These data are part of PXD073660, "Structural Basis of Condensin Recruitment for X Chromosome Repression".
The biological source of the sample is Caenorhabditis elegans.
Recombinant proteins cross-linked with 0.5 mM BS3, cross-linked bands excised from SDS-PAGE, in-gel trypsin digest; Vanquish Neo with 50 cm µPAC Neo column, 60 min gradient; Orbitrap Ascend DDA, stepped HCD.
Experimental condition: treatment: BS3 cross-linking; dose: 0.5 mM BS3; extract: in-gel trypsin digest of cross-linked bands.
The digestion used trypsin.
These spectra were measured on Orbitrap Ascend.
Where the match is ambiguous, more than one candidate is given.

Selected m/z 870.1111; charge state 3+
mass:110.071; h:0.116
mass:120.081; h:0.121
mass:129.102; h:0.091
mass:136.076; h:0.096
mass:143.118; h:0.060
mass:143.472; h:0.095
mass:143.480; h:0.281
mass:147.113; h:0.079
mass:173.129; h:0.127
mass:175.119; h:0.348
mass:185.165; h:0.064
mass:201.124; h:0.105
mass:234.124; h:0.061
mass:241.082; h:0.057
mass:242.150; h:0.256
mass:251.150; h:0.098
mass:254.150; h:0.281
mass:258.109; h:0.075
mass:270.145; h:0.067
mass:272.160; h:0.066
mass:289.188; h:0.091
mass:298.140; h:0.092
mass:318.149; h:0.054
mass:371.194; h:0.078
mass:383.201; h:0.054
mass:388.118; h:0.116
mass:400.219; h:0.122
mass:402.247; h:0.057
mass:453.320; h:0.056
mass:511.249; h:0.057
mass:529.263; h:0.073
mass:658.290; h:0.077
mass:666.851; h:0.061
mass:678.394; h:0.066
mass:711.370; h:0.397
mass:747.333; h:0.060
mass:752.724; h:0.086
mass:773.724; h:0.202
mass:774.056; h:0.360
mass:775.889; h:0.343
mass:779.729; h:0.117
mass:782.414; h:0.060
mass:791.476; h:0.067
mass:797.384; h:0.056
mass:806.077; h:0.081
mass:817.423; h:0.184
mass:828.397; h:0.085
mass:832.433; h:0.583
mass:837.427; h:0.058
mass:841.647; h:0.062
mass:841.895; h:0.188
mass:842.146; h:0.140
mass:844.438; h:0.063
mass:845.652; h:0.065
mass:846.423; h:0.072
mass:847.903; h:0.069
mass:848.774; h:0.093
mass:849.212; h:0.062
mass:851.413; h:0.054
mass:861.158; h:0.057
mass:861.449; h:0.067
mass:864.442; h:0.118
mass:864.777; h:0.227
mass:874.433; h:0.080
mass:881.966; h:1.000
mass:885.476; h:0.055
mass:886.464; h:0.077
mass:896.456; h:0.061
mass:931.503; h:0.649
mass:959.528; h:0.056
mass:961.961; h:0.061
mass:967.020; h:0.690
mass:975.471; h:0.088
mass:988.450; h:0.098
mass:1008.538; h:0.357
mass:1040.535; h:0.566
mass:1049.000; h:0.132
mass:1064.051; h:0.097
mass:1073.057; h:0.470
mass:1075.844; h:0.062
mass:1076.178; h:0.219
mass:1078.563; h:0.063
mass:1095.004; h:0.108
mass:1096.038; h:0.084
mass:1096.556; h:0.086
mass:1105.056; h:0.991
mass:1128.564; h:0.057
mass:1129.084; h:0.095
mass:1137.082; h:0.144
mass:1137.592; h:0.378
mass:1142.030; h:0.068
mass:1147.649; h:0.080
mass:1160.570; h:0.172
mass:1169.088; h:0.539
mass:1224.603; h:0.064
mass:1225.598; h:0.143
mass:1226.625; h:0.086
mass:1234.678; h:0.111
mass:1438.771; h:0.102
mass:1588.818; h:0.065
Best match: ASIQEM(+15.99)AVVLEGAQC(+71.04)IIGYRVDR
Assignment confidence: 0.70
Precursor neutral mass: 2607.311 Da
What each peak is: y15^2 at 881.966, y19^2 at 1105.056, y17^2 at 967.020, y16^2 at 931.503, y14^2 at 832.433, y18^2 at 1040.535, y20^2 at 1169.088, y19-CH4SO^2 at 1073.057, y12^2 at 711.370, y20-CH4SO^2 M+1 at 1137.592, y18-CH4SO^2 at 1008.538, y1 at 175.119, y13^2 at 775.889, b3-H2O at 254.150, int(IQ) at 242.150, prec-NH3^3 M+1 at 864.777, y21^3 at 817.423, y20-NH3^2 at 1160.570, y20-CH4SO^2 at 1137.082, int(SI-CO) at 173.129, b4 at 400.219, prec-NH3^3 at 864.442, y20^3 at 779.729, int(SI) at 201.124, Imm-Y at 136.076, prec-CH4SO^3 at 848.774, b8-H2O at 828.397, int(IQE) at 371.194, b6-H2O at 658.290, int(QE) at 258.109, b5 at 529.263, y7-NH3 at 861.449, b3 at 272.160, b7 at 747.333, b5-H2O at 511.249, y6^2 at 383.201, int(M(+15.99)AV) at 318.149